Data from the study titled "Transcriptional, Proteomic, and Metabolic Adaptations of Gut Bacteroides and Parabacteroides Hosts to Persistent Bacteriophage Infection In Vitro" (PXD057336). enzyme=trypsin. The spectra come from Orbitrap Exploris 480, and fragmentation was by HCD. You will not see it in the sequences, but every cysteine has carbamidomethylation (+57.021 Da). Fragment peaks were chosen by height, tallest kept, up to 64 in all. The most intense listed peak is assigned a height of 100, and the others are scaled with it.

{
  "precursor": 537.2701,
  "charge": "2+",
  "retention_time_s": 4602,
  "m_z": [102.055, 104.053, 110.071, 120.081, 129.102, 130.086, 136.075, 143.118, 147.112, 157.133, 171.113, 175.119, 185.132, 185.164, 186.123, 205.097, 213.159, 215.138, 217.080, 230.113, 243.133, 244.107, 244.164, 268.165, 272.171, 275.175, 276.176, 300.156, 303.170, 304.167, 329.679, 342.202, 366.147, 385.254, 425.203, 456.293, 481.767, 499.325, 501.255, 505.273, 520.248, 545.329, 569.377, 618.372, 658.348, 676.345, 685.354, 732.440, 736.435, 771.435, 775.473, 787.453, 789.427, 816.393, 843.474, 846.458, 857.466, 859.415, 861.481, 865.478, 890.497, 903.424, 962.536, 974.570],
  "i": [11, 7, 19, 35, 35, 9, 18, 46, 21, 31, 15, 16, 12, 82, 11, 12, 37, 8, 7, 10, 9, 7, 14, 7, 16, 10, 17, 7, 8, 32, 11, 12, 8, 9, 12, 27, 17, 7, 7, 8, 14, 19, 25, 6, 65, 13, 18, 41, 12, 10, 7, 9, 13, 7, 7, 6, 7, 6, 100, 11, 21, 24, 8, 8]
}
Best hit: GLSMFIYDK
Match confidence: 0.99
Calculated monoisotopic mass: 1072.5263 Da
Precursor error: -0.6 ppm
Matched intensity: 22%
Backbone bonds with an ion: 5 of 8
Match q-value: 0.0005
Precursor neutral mass: 1072.526 Da
Interpreted peaks: 147.112: y1 | 425.203: y3 | 685.354: y5 | 816.393: y6 | 903.424: y7 | 171.113: b2 | 129.102: y1-H2O | 130.086: y1-NH3 | 143.118: a2 | 104.053: Imm-M | 120.081: Imm-F | 136.075: Imm-Y
Likely co-fragmented peptide: VIEYLAIPR [z=2] - 175.119: y1 | 213.159: b2 | 272.171: y2 | 342.202: b3 | 385.254: y3 | 456.293: y4 | 569.377: y5 | 732.440: y6 | 861.481: y7 | 974.570: y8